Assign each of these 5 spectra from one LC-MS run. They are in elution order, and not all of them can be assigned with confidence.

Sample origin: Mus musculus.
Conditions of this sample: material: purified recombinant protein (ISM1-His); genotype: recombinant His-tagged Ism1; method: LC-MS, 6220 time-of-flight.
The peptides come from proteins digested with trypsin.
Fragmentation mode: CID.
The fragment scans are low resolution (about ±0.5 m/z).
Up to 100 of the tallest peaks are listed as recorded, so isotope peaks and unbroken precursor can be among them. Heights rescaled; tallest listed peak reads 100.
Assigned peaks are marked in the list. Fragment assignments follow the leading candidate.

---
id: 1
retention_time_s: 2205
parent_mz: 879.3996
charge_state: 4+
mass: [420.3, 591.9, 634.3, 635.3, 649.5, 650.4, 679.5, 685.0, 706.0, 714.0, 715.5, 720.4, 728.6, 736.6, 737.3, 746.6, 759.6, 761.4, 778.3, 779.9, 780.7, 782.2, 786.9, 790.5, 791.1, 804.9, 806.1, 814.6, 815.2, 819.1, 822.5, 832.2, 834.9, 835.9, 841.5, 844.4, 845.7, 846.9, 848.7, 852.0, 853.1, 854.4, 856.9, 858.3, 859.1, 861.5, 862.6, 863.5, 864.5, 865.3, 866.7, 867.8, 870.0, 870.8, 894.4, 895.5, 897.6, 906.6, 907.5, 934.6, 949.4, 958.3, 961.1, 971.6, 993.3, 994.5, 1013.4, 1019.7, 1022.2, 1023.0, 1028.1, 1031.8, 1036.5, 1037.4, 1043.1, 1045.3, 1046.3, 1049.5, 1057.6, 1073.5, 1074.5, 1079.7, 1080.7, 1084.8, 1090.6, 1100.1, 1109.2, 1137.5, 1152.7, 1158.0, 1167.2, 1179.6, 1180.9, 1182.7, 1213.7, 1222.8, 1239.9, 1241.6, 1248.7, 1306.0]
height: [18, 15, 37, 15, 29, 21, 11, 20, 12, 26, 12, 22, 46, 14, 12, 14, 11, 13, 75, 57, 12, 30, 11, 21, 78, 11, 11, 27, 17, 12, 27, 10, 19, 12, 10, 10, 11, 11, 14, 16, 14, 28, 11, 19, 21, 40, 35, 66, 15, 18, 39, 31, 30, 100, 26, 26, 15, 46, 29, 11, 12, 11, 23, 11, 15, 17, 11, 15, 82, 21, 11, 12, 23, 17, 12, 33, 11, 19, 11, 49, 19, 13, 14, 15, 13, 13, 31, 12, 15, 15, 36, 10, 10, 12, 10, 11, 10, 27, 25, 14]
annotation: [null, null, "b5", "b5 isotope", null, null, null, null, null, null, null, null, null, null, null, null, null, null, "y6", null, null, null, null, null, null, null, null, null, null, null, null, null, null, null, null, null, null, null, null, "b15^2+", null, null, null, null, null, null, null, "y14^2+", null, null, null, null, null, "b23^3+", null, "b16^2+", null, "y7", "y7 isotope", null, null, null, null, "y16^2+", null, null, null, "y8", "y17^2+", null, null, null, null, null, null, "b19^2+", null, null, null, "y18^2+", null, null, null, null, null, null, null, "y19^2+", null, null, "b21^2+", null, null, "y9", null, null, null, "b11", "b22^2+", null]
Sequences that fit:
  YNEARPPNNGQKCTESPSDEDYIKQFQEAR, high
Measured neutral mass: 3513.569 Da

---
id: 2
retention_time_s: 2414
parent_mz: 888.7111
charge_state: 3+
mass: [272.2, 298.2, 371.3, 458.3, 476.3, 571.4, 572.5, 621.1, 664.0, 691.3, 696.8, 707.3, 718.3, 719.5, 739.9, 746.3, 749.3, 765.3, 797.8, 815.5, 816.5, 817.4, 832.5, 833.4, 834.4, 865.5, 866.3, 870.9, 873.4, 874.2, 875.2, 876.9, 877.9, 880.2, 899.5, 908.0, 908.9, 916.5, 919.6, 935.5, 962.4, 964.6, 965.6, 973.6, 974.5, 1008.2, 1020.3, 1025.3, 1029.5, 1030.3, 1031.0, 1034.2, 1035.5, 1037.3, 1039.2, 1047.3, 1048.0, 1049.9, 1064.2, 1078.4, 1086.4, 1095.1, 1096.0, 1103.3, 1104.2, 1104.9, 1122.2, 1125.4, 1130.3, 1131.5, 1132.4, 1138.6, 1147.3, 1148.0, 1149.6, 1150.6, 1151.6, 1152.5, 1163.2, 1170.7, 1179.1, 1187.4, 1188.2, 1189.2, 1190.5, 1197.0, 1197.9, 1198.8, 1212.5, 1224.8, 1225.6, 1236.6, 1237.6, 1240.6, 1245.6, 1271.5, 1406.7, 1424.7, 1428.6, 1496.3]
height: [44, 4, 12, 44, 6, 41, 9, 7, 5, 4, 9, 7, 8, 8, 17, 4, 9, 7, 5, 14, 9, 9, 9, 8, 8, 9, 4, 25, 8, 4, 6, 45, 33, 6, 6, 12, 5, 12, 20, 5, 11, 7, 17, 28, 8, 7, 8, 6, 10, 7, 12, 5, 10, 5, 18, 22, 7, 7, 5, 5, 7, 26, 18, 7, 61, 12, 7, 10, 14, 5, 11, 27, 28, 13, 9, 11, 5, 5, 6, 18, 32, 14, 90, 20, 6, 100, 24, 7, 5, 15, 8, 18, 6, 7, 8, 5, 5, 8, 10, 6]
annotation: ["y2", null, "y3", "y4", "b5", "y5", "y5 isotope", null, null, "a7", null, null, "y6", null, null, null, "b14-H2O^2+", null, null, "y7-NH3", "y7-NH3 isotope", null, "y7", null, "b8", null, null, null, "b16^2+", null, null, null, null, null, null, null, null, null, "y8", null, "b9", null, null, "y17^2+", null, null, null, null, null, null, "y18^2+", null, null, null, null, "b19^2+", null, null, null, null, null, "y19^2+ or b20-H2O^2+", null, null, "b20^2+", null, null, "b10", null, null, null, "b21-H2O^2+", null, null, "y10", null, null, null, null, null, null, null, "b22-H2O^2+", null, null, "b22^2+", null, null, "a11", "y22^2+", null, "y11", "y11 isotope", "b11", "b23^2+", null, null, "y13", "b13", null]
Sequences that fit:
  TN(deam)SGDQDDKYDSTSDDSNFLSVPR, high
Precursor mass error: +0.3 ppm | Measured neutral mass: 2663.111 Da

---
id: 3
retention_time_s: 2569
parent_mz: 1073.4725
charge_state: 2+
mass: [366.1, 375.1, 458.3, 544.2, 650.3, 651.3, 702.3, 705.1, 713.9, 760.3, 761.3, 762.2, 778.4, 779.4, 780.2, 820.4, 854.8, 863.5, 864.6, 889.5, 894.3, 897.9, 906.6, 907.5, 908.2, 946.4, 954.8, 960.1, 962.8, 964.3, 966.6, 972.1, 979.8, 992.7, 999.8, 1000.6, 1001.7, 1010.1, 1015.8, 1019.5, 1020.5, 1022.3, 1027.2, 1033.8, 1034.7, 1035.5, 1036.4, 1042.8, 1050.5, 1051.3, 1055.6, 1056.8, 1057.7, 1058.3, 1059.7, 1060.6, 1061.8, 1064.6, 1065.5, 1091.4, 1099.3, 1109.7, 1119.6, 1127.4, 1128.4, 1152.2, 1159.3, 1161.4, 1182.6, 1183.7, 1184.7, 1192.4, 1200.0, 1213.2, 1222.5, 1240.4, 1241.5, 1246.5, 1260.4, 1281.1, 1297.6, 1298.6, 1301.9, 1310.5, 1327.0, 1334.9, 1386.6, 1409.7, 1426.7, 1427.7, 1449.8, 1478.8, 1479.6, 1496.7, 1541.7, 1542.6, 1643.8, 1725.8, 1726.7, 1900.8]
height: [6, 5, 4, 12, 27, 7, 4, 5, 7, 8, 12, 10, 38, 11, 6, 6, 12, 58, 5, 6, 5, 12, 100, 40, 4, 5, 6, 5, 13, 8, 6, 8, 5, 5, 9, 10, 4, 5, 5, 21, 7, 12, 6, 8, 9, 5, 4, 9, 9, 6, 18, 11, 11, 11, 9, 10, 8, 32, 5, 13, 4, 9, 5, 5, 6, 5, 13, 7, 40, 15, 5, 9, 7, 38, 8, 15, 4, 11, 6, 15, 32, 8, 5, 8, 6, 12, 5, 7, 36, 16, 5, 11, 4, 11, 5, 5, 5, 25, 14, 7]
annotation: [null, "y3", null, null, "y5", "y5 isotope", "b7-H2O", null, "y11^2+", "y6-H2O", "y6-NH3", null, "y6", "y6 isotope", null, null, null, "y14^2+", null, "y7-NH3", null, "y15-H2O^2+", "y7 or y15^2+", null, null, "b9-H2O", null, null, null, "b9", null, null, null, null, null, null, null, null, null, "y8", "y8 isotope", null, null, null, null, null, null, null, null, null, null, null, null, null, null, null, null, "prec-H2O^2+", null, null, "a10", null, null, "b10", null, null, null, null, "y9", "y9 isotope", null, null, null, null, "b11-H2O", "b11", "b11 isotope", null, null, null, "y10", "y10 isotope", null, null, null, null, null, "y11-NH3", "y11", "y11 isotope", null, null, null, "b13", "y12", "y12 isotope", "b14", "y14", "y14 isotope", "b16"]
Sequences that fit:
  CTESPSDEDYIKQFQEAR, high
Measured neutral mass: 2144.930 Da

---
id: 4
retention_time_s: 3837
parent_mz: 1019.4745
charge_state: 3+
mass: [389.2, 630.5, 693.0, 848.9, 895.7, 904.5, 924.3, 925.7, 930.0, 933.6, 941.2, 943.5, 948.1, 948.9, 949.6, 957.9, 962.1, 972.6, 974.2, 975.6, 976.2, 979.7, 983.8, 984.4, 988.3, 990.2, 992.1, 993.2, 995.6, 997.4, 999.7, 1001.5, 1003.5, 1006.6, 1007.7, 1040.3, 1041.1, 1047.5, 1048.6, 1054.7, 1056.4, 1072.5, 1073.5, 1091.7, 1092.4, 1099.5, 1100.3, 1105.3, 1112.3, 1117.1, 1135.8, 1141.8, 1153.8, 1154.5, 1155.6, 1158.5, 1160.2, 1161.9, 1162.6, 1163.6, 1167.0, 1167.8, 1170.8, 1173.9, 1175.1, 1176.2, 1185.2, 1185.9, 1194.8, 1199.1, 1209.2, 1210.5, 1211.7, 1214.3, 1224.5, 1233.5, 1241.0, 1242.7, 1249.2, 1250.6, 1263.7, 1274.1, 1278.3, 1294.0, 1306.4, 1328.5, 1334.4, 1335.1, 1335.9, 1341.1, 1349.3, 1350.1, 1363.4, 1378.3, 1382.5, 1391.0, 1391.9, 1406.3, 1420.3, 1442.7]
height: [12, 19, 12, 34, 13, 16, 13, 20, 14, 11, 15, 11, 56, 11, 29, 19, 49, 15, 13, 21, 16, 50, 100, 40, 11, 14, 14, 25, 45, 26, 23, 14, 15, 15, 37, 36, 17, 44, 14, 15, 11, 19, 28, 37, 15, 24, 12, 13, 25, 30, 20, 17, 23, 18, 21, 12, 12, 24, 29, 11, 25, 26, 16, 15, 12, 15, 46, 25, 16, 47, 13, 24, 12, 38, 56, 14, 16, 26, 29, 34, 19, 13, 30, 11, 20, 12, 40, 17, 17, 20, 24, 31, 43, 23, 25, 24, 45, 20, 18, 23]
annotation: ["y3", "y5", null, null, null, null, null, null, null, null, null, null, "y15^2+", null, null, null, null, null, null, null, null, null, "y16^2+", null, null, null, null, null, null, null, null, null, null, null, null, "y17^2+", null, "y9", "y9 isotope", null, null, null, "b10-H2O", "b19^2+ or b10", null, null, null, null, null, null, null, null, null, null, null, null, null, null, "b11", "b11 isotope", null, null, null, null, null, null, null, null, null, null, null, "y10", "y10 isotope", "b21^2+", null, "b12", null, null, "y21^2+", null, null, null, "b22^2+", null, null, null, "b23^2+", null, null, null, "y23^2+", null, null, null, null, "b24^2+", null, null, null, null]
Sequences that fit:
  [+27.9949]-SMLSLESTTLAAQHC[+71.0371]C[+71.0371]YGDNMQLITR, very low
Measured neutral mass: 3055.402 Da

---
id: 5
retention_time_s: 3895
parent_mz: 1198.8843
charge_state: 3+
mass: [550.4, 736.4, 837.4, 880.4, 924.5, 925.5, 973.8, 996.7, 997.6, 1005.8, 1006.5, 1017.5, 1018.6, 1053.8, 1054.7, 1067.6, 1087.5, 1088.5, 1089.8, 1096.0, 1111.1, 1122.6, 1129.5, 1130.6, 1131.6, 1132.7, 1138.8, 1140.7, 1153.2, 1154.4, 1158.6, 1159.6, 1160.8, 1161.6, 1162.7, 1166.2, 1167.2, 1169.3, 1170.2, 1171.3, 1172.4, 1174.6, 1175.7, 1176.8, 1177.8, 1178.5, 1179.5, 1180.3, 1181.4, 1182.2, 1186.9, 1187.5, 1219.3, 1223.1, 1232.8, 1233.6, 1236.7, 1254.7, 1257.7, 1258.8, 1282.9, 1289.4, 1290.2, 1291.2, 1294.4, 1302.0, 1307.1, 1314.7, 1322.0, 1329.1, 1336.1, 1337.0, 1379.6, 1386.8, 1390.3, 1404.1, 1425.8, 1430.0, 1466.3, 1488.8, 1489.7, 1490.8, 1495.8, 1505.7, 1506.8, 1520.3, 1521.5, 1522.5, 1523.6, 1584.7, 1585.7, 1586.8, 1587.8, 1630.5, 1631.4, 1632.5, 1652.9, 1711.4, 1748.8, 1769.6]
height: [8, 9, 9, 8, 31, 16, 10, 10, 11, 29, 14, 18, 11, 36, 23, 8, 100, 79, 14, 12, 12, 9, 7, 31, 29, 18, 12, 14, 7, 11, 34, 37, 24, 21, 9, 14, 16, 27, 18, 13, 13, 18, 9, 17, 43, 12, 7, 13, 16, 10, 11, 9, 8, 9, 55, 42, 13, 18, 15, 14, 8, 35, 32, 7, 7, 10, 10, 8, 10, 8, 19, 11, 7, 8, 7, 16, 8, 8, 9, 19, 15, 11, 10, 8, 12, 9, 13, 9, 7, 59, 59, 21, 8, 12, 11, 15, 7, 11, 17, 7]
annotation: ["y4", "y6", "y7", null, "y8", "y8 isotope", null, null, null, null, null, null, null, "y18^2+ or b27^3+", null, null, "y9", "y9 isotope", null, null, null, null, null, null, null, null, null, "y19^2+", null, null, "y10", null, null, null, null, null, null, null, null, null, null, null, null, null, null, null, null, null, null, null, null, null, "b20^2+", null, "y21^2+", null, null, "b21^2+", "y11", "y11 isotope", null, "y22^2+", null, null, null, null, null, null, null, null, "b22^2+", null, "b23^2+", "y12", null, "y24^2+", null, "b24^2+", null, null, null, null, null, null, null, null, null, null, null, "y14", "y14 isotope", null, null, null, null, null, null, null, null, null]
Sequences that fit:
  YM[+15.9949]HKVIN[+0.9840]DLPSC[+71.0371]PC[+71.0371]SYPTEVAYSTADIFDR, low
Measured neutral mass: 3593.631 Da